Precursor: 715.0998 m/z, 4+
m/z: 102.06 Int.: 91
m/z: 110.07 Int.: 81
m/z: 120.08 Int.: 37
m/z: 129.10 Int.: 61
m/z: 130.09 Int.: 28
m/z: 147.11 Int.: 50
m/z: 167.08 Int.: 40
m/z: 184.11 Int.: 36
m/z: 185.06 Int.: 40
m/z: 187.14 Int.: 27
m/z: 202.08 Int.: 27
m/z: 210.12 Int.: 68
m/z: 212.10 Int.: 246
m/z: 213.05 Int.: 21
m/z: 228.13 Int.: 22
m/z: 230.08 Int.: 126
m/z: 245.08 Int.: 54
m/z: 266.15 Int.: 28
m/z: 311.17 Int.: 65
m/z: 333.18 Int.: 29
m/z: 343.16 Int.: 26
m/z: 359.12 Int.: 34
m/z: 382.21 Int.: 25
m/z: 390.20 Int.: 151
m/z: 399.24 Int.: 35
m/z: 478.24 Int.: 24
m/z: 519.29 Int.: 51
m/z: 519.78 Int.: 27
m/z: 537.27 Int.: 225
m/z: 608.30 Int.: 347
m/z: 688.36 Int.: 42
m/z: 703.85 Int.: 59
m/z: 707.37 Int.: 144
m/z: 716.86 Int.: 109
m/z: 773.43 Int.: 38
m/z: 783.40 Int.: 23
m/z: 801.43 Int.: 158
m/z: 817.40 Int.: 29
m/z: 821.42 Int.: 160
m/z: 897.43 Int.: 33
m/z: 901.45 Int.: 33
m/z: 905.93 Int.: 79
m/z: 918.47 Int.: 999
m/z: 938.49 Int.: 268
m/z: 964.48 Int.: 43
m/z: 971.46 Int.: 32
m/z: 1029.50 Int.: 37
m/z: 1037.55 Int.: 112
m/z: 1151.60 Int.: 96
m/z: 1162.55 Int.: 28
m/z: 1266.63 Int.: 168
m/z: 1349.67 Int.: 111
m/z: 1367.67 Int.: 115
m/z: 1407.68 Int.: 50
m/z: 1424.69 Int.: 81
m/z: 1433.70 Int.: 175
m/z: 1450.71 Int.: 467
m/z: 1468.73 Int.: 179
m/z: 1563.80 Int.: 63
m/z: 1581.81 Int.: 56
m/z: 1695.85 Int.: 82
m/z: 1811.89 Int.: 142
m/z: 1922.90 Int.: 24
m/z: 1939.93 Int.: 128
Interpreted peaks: 918.47 y9, 1450.71 b13-H2O, 608.30 y6, 938.49 b8, 212.10 internal PN, 537.27 y5, 1468.73 b13, 1266.63 b11, 821.42 y8, 801.43 b7, 390.20 y4, 707.37 y7, 1939.93 b17, 230.08 internal ND, 1367.67 b12, 1037.55 b9, 1349.67 b12-H2O, 1151.60 b10, 102.06 immonium E, 1695.85 b15, 110.07 immonium H, 905.93 b16^2, 311.17 internal PNV, 1563.80 b14-H2O, 129.10 y1-H2O, 1581.81 b14, 245.08 internal DE, 519.29 b9^2, 147.11 y1, 688.36 b6, 120.08 immonium F, 1029.50 y10-H2O, 184.11 internal PN-CO, 399.24 b3, 359.12 internal NDE, 897.43 b16-NH3^2, 901.45 y9-NH3, 333.18 y3, 130.09 y1-NH3, 1162.55 y11, 202.08 internal ND-CO, 343.16 internal IND, 382.21 b3-NH3, 1922.90 b17-NH3, 228.13 internal IN
Peptide call: RIETGMIHVNDTTINDEPNVAFGGEK
Probability correct: 0.99
Could also be: -
PTMs: none
Elemental formula: C121H193N35O43S
Monoisotopic mass: 2856.3712 Da
Intensity explained: 84%
Bonds covered: 20 of 25
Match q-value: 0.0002
Taxon: Bacillus subtilis
Precursor neutral mass: 2856.370 Da
Residues whose order the peaks leave open: R1-E3, T4-M6, G24-E25

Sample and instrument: Sample species: Bacillus subtilis subsp. subtilis str. 168. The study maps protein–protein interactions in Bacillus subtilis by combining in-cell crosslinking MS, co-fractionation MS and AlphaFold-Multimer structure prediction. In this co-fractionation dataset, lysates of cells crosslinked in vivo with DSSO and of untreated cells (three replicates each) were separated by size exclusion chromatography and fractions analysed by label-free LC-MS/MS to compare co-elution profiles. Recorded for this sample: strain: 168. The peptides result from digestion with trypsin. Spectra from Q Exactive.